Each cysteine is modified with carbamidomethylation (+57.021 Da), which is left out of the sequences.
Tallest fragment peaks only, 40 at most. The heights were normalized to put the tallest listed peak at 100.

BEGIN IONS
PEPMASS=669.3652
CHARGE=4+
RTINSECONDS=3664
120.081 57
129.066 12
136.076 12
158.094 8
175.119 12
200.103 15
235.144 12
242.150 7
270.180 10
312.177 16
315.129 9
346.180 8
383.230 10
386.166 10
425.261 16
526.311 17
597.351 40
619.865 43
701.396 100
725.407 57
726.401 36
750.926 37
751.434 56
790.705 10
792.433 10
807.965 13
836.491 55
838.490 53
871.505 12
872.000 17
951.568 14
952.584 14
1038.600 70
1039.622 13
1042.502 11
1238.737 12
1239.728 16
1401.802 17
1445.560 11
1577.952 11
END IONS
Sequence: GAAGEQLSFAAGLVYSLSLLQATLHR isolated at M+1
Probability: 90%
Modifications: none | Chemical formula: C120H193N33O36 | Theoretical neutral mass: 2672.4286 Da | Bonds covered: 16 of 25 | From protein: Dynactin subunit 1 (DCTN1, Q14203) | Location: 644-669 | Organism: Homo sapiens
Fragment assignments:
| m/z | ion |
|---|---|
| 120.081 | imm(F) |
| 129.066 | b2 |
| 136.076 | imm(Y) |
| 158.094 | y1-NH3 |
| 175.119 | y1 |
| 200.103 | b3 |
| 242.150 | int QL |
| 270.180 | int GLV |
| 312.177 | y2 |
| 315.129 | int GEQ |
| 386.166 | b5 |
| 425.261 | y3 |
| 526.311 | y4 |
| 597.351 | y5 |
| 619.865 | y11 2+ |
| 701.396 | y12 2+ |
| 725.407 | y6 |
| 750.926 | y13 2+ |
| 751.434 | y13 2+ 13C |
| 838.490 | y7 |
| 871.505 | y16 2+ |
| 872.000 | y16 2+ 13C |
| 951.568 | y8 |
| 1038.600 | y9 |
| 1042.502 | b12-H2O |
| 1238.737 | y11 |
| 1401.802 | y12 |

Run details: The analysed material came from Homo sapiens. The sample was digested using trypsin. Frag. method: HCD.